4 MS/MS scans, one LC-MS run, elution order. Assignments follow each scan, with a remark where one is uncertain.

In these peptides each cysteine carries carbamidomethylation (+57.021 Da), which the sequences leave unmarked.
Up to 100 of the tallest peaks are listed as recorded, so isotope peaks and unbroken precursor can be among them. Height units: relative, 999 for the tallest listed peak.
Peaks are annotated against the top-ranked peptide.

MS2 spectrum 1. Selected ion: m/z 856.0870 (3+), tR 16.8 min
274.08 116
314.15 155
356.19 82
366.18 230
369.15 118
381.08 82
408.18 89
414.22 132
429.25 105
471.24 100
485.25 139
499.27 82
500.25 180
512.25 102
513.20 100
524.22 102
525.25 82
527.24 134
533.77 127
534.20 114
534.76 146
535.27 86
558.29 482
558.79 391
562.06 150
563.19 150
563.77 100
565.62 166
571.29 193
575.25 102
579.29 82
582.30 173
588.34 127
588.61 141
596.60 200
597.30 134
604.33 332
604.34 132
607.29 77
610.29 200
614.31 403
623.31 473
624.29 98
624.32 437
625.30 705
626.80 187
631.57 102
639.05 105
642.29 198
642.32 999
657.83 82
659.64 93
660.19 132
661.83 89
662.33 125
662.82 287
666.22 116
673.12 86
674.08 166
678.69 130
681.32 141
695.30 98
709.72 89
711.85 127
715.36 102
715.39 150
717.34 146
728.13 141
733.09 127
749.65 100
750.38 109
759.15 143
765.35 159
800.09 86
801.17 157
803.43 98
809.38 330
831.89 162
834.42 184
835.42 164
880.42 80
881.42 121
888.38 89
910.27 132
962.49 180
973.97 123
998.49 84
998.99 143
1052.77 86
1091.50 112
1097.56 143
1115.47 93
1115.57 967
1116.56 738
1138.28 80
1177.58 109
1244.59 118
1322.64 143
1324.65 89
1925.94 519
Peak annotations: 314.15 internal-QQG | 558.29 y11++ | 558.79 y11++ 13C | 571.29 b6 | 604.33 y6 | 610.29 internal-PAQQGQ | 625.30 b7-NH3 | 642.32 b7 | 657.83 y13++ | 715.36 y7-NH3 | 750.38 y15++ | 962.49 y19++ | 1097.56 y11-H2O | 1115.57 y11 | 1322.64 b14
Ranking:
1. VNAGQTAPAQQGQAQPGQTQPGTTTK via the M+1 peak: 55%
2. VNAGQTAPAQQGQAQ(deam)PGQTQPGTTTK: 20%
Measured neutral mass: 2565.239 Da (M+1 peak)

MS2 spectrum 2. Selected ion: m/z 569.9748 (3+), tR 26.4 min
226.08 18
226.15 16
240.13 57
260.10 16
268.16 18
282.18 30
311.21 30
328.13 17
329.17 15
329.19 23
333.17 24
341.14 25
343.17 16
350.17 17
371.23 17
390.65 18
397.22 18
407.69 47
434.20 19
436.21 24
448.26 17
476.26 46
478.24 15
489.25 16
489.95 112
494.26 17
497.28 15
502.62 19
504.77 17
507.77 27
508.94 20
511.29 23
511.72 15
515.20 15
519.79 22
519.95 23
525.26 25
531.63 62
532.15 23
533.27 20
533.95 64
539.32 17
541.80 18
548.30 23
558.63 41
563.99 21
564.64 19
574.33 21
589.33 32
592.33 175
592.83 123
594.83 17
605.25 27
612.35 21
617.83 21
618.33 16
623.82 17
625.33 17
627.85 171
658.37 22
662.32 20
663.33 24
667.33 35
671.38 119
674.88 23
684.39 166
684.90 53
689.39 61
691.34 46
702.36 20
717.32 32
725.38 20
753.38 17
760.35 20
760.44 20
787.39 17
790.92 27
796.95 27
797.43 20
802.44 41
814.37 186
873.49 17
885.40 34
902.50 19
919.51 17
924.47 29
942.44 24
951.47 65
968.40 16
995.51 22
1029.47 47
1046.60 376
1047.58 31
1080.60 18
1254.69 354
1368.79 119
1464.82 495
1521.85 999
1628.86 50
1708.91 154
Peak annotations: 226.08 b3-H2O | 268.16 internal-GPL | 341.14 b4 | 436.21 b5-H2O | 507.77 b10++ | 525.26 b6 | 531.63 y15+++ | 592.33 y10++ | 592.83 y10++ 13C | 627.85 y11++ | 662.32 b7 | 684.39 y12++ | 684.90 y12++ 13C | 796.95 y15++ | 1046.60 y9 | 1254.69 y11 | 1464.82 y13 | 1521.85 y14
Ranking:
1. DAGPLAHPVRPSSYLK: 99%
Elemental formula: C77H122N22O22
Mass error: -4.6 ppm
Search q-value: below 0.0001
Protein's organism: Caulobacter vibrioides
Measured neutral mass: 1706.903 Da
Termini: one end was not made by the enzyme

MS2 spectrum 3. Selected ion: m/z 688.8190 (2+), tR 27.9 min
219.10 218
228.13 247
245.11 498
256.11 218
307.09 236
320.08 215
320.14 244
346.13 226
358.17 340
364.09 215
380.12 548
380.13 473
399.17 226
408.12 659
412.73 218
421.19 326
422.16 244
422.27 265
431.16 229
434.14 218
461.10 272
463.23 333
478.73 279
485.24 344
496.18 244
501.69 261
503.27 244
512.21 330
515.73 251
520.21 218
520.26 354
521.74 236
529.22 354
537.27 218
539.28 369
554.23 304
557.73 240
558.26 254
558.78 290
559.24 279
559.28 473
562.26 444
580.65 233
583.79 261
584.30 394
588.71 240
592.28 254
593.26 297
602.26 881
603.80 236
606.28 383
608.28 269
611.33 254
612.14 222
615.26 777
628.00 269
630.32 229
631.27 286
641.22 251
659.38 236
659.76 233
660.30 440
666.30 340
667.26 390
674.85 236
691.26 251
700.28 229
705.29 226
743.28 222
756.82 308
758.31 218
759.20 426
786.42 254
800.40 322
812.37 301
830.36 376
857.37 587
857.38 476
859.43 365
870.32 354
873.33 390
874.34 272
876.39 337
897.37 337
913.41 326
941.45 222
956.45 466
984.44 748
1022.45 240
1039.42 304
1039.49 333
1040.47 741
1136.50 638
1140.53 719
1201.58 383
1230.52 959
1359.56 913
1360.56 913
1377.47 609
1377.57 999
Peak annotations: 219.10 y2 | 228.13 b2 | 320.14 y3 | 421.19 y4 | 520.26 y5 | 758.31 b7 | 857.38 b8 | 956.45 b9 | 1039.49 b10-H2O | 1040.47 b10-NH3 | 1140.53 b11-H2O
Ranking:
1. NLPTCDGVVTTAE: 85%
Elemental formula: C56H93N15O23S
Mass error: -4.0 ppm
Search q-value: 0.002
Protein's organism: Caulobacter vibrioides
Measured neutral mass: 1375.623 Da
Termini: one end was not made by the enzyme

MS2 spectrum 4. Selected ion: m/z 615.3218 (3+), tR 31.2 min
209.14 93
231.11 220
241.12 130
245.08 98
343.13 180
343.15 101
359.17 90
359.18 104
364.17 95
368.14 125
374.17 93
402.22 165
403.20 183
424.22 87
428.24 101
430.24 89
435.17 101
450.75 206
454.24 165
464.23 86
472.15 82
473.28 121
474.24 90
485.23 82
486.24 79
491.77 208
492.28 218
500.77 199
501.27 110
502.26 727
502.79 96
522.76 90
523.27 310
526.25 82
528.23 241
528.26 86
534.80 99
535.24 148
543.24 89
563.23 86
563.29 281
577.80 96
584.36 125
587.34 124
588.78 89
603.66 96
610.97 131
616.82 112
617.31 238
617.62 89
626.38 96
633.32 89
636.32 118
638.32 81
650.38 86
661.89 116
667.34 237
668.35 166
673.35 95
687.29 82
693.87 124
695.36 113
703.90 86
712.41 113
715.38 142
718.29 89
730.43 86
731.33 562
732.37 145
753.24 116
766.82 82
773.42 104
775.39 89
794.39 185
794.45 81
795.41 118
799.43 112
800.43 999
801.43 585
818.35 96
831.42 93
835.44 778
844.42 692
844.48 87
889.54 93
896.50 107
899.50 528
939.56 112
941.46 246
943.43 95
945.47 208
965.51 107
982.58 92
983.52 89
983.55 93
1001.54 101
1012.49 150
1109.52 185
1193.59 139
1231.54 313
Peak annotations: 359.17 internal-PFN | 464.23 y9-H2O++ | 485.23 y5-NH3 | 491.77 b9-H2O++ | 500.77 b9++ | 501.27 b9++ 13C | 502.26 y5 | 522.76 y10++ | 731.33 y7 | 800.43 b7 | 801.43 b7 13C | 844.42 y8 | 899.50 b8 | 945.47 y9 | 983.52 b9-NH3
Ranking:
1. ALEKPFNVTLDNPGSNK: 90%
Elemental formula: C81H130N22O27
Mass error: -2.2 ppm
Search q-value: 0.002
Protein's organism: Caulobacter vibrioides
Measured neutral mass: 1842.944 Da
Termini: one end was not made by the enzyme

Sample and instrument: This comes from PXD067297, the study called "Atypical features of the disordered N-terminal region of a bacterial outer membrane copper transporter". The sample material stems from Caulobacter vibrioides NA1000. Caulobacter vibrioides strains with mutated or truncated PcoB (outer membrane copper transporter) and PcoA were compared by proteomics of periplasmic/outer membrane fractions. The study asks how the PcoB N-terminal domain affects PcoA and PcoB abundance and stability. The sample: strain: NA1000; medium: PYE. The protease used was trypsin. The data come from timsTOF Pro.